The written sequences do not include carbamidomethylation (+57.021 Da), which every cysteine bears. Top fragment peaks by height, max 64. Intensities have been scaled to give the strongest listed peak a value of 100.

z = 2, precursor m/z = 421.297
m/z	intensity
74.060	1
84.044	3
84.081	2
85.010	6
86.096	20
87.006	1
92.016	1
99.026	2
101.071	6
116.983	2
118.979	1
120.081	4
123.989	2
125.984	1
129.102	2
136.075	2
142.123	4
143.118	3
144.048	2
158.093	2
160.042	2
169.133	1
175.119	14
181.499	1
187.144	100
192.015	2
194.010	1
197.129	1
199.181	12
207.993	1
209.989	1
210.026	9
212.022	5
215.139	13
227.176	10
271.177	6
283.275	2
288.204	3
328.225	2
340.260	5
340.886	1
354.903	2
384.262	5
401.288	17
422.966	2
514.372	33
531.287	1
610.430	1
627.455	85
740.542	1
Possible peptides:
1. TIIILIR, probability 99%
Molecular formula: C40H76N10O9; Monoisotopic mass: 840.5797 Da; Intensity explained: 81%; Precursor neutral mass: 840.579 Da; Order taken from the database: none
Ions assigned:
- a2, 187.144
- y5, 627.455
- y4, 514.372
- L/I immonium, 86.096
- y3, 401.288
- y1, 175.119
- b2, 215.139
- internal-II-CO, 199.181
- internal-II, 227.176
- y2-NH3, 271.177
- y3-NH3, 384.262
- internal-III, 340.260
- y2, 288.204
- b3, 328.225
- y1-NH3, 158.093
- a1, 74.060
- y6, 740.542
- y5-NH3, 610.430
- b2-H2O, 197.129

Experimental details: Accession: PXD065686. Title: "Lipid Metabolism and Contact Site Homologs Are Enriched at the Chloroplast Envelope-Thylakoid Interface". Organism: Lathyrus oleraceus. Conditions of this sample: material: chloroplast membrane fraction; extract: sucrose gradient membrane fraction, in-gel tryptic digest. Digestion: trypsin. The measurements were made on Orbitrap Eclipse.